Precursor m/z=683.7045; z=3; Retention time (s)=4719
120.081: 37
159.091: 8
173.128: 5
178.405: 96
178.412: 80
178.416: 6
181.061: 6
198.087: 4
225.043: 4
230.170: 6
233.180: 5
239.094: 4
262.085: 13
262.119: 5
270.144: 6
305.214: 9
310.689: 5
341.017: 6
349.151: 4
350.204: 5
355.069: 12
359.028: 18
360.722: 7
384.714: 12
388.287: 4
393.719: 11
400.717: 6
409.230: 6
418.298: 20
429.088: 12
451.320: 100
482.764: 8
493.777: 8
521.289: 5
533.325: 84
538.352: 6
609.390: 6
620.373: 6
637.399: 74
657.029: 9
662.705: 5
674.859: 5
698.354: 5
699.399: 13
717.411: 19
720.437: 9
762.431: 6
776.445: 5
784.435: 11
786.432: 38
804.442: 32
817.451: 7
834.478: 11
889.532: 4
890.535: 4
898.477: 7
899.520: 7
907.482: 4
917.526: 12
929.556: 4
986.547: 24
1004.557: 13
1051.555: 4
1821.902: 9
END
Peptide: [+304.2071]-IDPSSLSFNM[+15.9949]WK[+304.2071]
How sure: very strong
Lower-ranked matches: -
Modified residues: a TMTpro tag on the N-terminus, oxidation on M10 and a TMTpro tag on K12; Monoisotopic mass: 2048.0898 Da; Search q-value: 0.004; Taxon: Homo sapiens; Precursor neutral mass: 2048.092 Da; Order not fixed by the main ion series: P3-S4
Assigned peaks: 451.320 y1; 533.325 b2; 637.399 y2; 786.432 b5-H2O; 120.081 immonium F; 804.442 b5; 986.547 b7-H2O; 418.298 b1; 717.411 b4; 1004.557 b7; 699.399 b4-H2O; 262.085 internal-NM[+15.9949]; 917.526 b6; 784.435 y3; 834.478 y4-CH4SO; 305.214 intact tag; 720.437 y3-CH4SO; 159.091 immonium W; 899.520 b6-H2O; 898.477 y4; 620.373 y2-NH3; 776.445 a5; 310.689 y2-NH3^2; 262.119 internal-FN; 890.535 a6 isotope; 349.151 internal-SFN; 889.532 a6

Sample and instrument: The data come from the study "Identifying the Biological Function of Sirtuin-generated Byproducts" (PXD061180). Material from Homo sapiens was analysed. The sample: strain: HCT116; material: cell lysate; extract: soluble fraction after 48-58 °C heat gradient; multiplexed treatments: water control, O-acetyl-ADP-ribose, ADP-ribose, nicotinamide, NAD, AMP (1 mM each). The enzyme used for digestion was trypsin. Setup: Orbitrap Fusion Lumos, HCD.